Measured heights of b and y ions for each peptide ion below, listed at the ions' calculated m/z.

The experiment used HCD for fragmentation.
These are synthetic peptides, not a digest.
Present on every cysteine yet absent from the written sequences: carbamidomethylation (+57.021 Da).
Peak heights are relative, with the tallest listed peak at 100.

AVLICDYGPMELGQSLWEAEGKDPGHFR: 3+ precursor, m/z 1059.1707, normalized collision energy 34
(171.113 25) = b2
(175.119 11) = y1
(284.197 34) = b3
(322.187 6) = y2
(397.281 3) = b4
(613.320 100) = y5
(728.347 7) = y6
(771.378 3) = y13(2+)
(907.434 5) = y16(2+)
(913.464 8) = y8
(963.977 3) = y17(2+)
(1028.498 4) = y18(2+)
(1042.506 5) = y9
(1113.544 5) = y10
(1142.544 6) = y20(2+)
(1171.055 8) = y21(2+)
(1242.586 5) = y11
(1252.587 3) = y22(2+)
(1310.100 3) = y23(2+)
(1390.116 4) = y24(2+)
(1428.666 5) = y12
(1541.750 4) = y13
(1628.782 5) = y14

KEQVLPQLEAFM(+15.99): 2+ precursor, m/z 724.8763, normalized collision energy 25
(166.053 44) = y1
(258.145 2) = b2
(313.122 54) = y2
(384.159 20) = y3
(386.203 3) = b3
(412.237 2) = b7(2+)
(468.779 5) = b8(2+)
(485.272 17) = b4
(513.201 10) = y4
(533.301 12) = b9(2+)
(568.819 16) = b10(2+)
(598.356 100) = b5
(626.285 6) = y5
(642.353 5) = b11(2+)
(695.409 2) = b6
(754.344 2) = y6
(823.467 9) = b7
(851.397 94) = y7
(936.551 14) = b8
(964.481 13) = y8
(1063.549 1) = y9
(1065.594 19) = b9
(1136.631 25) = b10
(1191.608 1) = y10
(1283.699 13) = b11

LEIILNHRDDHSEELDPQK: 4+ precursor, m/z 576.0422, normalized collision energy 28
(147.113 6) = y1
(243.134 57) = b2
(275.171 1) = y2
(356.218 6) = b3
(372.224 64) = y3
(469.302 2) = b4
(487.251 2) = y4
(524.930 1) = b13(3+)
(541.759 3) = y9(2+)
(567.945 2) = b14(3+)
(573.928 4) = y14(3+)
(599.273 4) = y10(2+)
(600.335 2) = y5
(610.325 1) = b10(2+)
(611.622 14) = y15(3+)
(643.982 13) = b16(3+)
(649.317 32) = y16(3+)
(678.855 2) = b11(2+)
(687.012 100) = y17(3+)
(729.378 4) = y6
(730.026 32) = y18(3+)
(786.892 2) = b13(2+)
(803.366 2) = y13(2+)
(851.413 2) = b14(2+)
(858.420 2) = y7
(860.388 3) = y14(2+)
(916.930 5) = y15(2+)
(945.452 2) = y8
(965.469 2) = b16(2+)
(973.472 2) = y16(2+)
(1082.511 1) = y9

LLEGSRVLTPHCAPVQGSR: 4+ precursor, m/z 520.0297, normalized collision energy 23
(224.119 1) = y4(2+)
(227.175 12) = b2
(319.172 4) = y3
(322.180 2) = y6(2+)
(356.218 1) = b3
(437.714 1) = y8(2+)
(447.231 5) = y4
(478.922 3) = b13(3+)
(506.243 1) = y9(2+)
(544.296 1) = b15(3+)
(546.299 1) = y5
(554.769 2) = y10(2+)
(574.634 10) = y16(3+)
(605.293 3) = y11(2+)
(617.648 100) = y17(3+)
(643.352 7) = y6
(655.343 33) = y18(3+)
(661.835 1) = y12(2+)
(682.361 1) = b12(2+)
(714.389 2) = y7
(717.880 6) = b13(2+)
(815.940 3) = b15(2+)
(874.420 2) = y8

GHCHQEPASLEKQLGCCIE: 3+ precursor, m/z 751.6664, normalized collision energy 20
(148.060 14) = y1
(178.063 1) = b3(2+)
(195.088 2) = b2
(261.145 14) = y2
(375.143 3) = b6(2+)
(421.175 10) = y3
(423.669 2) = b7(2+)
(459.188 8) = b8(2+)
(492.177 2) = b4
(502.704 6) = b9(2+)
(559.246 6) = b10(2+)
(581.206 5) = y4
(620.236 2) = b5
(623.767 12) = b11(2+)
(638.227 8) = y5
(687.815 5) = b12(2+)
(749.278 10) = b6
(751.844 100) = b13(2+)
(752.860 35) = y13(2+)
(808.386 37) = b14(2+)
(836.897 10) = b15(2+)
(879.370 2) = y7
(916.912 21) = b16(2+)
(996.927 37) = b17(2+)
(1007.465 5) = y8
(1029.956 1) = y17(2+)
(1053.469 15) = b18(2+)
(1117.484 1) = b10
(1136.507 4) = y9
(1246.527 1) = b11
(1249.592 1) = y10
(1336.624 1) = y11
(1374.622 1) = b12

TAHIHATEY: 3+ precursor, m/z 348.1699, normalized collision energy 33
(173.092 38) = b2
(182.081 89) = y1
(280.651 100) = b5(2+)
(310.151 68) = b3
(316.169 40) = b6(2+)
(423.235 29) = b4
(560.294 48) = b5
(631.331 29) = b6

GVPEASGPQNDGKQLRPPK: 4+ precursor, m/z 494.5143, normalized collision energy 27
(147.113 2) = y1
(157.097 10) = b2
(308.531 3) = y8(3+)
(341.218 7) = y3
(346.873 1) = y9(3+)
(369.735 2) = y6(2+)
(384.888 3) = y10(3+)
(433.782 1) = y7(2+)
(459.925 10) = y12(3+)
(462.293 14) = y8(2+)
(478.932 9) = y13(3+)
(497.319 2) = y4
(507.943 12) = y14(3+)
(519.806 12) = y9(2+)
(531.622 17) = y15(3+)
(574.636 2) = y16(3+)
(576.828 39) = y10(2+)
(606.987 100) = y17(3+)
(610.404 4) = y5
(640.857 6) = y11(2+)
(689.383 9) = y12(2+)
(717.894 13) = y13(2+)
(738.462 5) = y6
(739.865 2) = b15(2+)
(761.410 16) = y14(2+)
(796.929 33) = y15(2+)
(861.450 12) = y16(2+)
(923.578 2) = y8

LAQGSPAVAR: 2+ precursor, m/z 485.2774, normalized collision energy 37
(175.119 19) = y1
(185.128 18) = b2
(246.156 16) = y2
(257.161 25) = y5(2+)
(300.677 2) = y6(2+)
(313.187 3) = b3
(329.188 1) = y7(2+)
(345.224 13) = y3
(370.208 1) = b4
(416.262 16) = y4
(457.241 1) = b5
(513.314 70) = y5
(600.346 21) = y6
(657.368 100) = y7
(785.426 39) = y8
(856.464 19) = y9

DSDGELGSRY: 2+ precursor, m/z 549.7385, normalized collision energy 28
(182.081 13) = y1
(203.066 23) = b2
(318.093 9) = b3
(338.182 6) = y2
(375.115 10) = b4
(425.214 11) = y3
(448.709 2) = y8(2+)
(459.202 1) = b9(2+)
(482.236 100) = y4
(492.225 1) = y9(2+)
(504.157 20) = b5
(595.320 92) = y5
(617.241 6) = b6
(724.362 19) = y6
(781.384 47) = y7
(896.411 42) = y8
(917.396 5) = b9

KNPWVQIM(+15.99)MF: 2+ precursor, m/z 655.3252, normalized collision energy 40
(166.086 100) = y1
(243.145 38) = b2
(297.127 41) = y2
(340.198 4) = b3
(377.206 10) = b6(2+)
(433.748 5) = b7(2+)
(444.162 18) = y3
(526.277 29) = b4
(625.346 50) = b5
(753.404 60) = b6
(866.488 31) = b7

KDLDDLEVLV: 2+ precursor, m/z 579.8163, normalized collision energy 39
(118.086 42) = y1
(231.170 67) = y2
(244.129 17) = b2
(357.213 15) = b3
(472.240 27) = b4
(587.267 43) = b5
(700.351 38) = b6
(802.419 3) = y7
(829.394 100) = b7
(928.462 43) = b8
(1041.546 3) = b9

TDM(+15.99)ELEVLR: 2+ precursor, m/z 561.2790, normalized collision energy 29
(175.119 25) = y1
(217.082 33) = b2
(288.203 29) = y2
(364.117 22) = b3
(387.271 37) = y3
(453.242 58) = y7(2+)
(493.160 19) = b4
(510.755 16) = y8(2+)
(516.314 92) = y4
(606.244 7) = b5
(629.398 94) = y5
(735.287 5) = b6
(758.441 100) = y6
(834.355 2) = b7
(905.476 55) = y7
(1020.503 11) = y8

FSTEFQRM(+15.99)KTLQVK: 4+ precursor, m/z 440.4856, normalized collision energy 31
(147.113 39) = y1
(235.108 21) = b2
(244.166 4) = y4(2+)
(246.181 22) = y2
(294.689 1) = y5(2+)
(358.737 1) = y6(2+)
(374.240 10) = y3
(432.248 21) = y10(3+)
(432.255 21) = y7(2+)
(465.198 3) = b4
(475.262 16) = y11(3+)
(487.324 17) = y4
(508.945 72) = y12(3+)
(510.305 14) = y8(2+)
(537.956 100) = y13(3+)
(574.334 23) = y9(2+)
(588.372 22) = y5
(647.869 87) = y10(2+)
(712.390 78) = y11(2+)
(716.466 3) = y6
(762.914 9) = y12(2+)

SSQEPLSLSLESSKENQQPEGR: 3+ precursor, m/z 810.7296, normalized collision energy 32
(175.071 9) = b2
(175.119 4) = y1
(181.095 1) = y3(2+)
(232.140 16) = y2
(303.130 10) = b3
(361.183 2) = y3
(432.173 16) = b4
(458.236 57) = y4
(529.225 1) = b5
(543.270 2) = y9(2+)
(586.294 13) = y5
(586.786 3) = y10(2+)
(630.302 8) = y11(2+)
(642.309 1) = b6
(694.824 7) = y12(2+)
(714.353 9) = y6
(751.366 7) = y13(2+)
(794.882 26) = y14(2+)
(801.896 1) = b15(2+)
(828.396 20) = y7
(842.425 2) = b8
(851.424 15) = y15(2+)
(894.940 38) = y16(2+)
(951.482 14) = y17(2+)
(957.438 23) = y8
(1000.008 100) = y18(2+)
(1064.529 9) = y19(2+)
(1085.533 10) = y9
(1128.535 1) = b21(2+)
(1128.559 1) = y20(2+)
(1172.565 17) = y10
(1259.597 30) = y11
(1388.640 23) = y12
(1501.724 11) = y13
(1588.756 17) = y14
(1701.840 1) = y15
(1788.872 4) = y16